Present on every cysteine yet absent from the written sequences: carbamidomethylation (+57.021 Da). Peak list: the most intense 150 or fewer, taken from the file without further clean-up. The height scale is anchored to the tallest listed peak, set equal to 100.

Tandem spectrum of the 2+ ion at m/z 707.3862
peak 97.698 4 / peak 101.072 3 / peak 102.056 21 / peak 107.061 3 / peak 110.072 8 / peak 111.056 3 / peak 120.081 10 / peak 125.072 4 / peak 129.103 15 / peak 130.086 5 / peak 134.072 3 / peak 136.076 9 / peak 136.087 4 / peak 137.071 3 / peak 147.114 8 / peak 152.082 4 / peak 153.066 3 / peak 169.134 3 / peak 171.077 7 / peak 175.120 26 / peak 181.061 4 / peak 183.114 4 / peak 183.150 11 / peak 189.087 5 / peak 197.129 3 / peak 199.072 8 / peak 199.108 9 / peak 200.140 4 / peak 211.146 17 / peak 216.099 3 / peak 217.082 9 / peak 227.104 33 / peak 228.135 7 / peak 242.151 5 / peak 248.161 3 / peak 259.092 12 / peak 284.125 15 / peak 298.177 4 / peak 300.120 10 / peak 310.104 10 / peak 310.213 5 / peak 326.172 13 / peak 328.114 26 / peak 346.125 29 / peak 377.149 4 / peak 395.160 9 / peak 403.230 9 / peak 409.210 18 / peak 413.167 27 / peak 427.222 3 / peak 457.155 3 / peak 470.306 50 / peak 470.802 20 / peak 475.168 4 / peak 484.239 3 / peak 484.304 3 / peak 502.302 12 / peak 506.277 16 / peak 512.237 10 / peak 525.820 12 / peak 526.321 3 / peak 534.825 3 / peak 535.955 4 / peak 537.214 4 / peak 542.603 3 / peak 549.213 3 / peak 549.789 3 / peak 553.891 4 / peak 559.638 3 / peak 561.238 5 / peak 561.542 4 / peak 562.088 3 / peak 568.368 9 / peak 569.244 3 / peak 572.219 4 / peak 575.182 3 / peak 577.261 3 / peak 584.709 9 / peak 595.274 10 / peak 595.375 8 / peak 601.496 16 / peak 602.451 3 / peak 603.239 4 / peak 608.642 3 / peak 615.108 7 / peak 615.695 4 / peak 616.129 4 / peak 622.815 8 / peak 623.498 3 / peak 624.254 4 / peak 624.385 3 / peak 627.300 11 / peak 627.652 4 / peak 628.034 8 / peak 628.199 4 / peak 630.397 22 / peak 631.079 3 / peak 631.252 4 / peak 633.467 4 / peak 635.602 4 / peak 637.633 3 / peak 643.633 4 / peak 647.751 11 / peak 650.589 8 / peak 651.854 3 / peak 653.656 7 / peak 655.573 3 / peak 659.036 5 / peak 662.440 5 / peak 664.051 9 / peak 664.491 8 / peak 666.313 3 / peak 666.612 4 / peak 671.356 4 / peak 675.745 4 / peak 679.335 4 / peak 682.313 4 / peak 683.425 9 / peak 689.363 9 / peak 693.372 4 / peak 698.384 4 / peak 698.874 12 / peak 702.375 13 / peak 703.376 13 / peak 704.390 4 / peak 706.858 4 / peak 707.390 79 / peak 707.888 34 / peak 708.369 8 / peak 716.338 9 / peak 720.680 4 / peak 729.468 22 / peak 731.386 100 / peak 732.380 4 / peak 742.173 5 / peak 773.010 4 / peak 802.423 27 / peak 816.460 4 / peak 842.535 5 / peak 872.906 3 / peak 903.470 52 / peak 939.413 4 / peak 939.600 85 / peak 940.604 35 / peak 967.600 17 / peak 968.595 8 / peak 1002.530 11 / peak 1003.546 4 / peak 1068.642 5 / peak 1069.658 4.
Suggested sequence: (fo)-STEEPIVKVVER
Certainty: fair, 70%
Next best: S(fo)TEEPIVKVVER [speculative, 10%]; ST(fo)EEPIVKVVER [speculative, 5%]
Measured neutral mass: 1412.758 Da
Peak identities for the leading candidate: 175.120 = y1, 403.230 = y3, 502.302 = y4, 630.397 = y5, 729.468 = y6, 842.535 = y7, 939.600 = y8, 470.306 = y8++, 1068.642 = y9, 534.825 = y9++, 217.082 = b2, 346.125 = b3, 475.168 = b4, 572.219 = b5, 506.277 = b9++, 525.820 = y9-H2O++, 199.072 = b2-H2O, 328.114 = b3-H2O, 457.155 = b4-H2O, 189.087 = a2, 698.384 = parent-H2O++, 698.874 = parent-NH3++, 310.213 = internal-PIV, 102.056 = E immonium, 526.321 = y9-H2O++ iso1, 940.604 = y8 iso1

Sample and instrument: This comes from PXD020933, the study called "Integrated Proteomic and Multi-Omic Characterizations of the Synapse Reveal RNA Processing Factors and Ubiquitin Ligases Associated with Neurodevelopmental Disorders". Species in the dataset: Homo sapiens and Mus musculus. Experimental condition: material: cortex; genotype: wild type; treatment: immunoprecipitation with anti-CUL3; time: adult; extract: immunoprecipitate. Cleaved with trypsin. MS2 spectra: HCD, acquired on Q Exactive.